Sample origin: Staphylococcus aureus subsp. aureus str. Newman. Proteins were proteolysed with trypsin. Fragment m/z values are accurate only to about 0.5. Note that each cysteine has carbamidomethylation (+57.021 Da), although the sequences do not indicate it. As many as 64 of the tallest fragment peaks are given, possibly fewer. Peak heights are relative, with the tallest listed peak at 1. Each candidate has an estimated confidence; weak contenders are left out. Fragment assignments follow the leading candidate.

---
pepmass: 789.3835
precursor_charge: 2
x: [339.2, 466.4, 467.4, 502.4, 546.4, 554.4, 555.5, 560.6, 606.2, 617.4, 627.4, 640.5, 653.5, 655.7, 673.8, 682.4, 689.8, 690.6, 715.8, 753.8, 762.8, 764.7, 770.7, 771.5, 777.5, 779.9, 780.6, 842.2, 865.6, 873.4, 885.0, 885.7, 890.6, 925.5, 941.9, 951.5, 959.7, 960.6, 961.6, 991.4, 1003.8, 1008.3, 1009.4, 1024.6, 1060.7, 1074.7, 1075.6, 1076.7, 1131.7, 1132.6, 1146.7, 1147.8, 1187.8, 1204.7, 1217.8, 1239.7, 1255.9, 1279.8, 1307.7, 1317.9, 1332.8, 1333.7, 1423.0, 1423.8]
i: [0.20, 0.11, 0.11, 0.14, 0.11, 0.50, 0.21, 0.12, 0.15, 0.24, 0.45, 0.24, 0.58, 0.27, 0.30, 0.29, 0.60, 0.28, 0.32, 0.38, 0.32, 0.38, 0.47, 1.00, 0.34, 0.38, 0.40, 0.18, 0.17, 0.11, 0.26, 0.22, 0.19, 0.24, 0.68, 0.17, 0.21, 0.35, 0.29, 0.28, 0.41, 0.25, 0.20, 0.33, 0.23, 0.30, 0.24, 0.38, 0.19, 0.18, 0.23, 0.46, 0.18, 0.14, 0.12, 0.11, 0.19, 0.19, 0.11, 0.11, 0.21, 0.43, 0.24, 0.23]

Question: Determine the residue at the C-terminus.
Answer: Lysine, written K.

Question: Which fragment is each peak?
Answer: [(339.2, "y3"), (554.4, "y5"), (653.5, "y6"), (1060.7, "y9"), (1131.7, "y10"), (1317.9, "y12"), (925.5, "b8"), (1024.6, "b9"), (1239.7, "b11"), (780.6, "prec-H2O^2+"), (555.5, "y5 13C")]

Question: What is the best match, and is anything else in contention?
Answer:
- IM[Oxidation]DAADYEVSQAIK[Label:13C(6)15N(2)], high

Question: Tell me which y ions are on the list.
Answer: y3, y5, y6, y9, y10 and y12.

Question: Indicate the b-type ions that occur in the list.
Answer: b8, b9 and b11.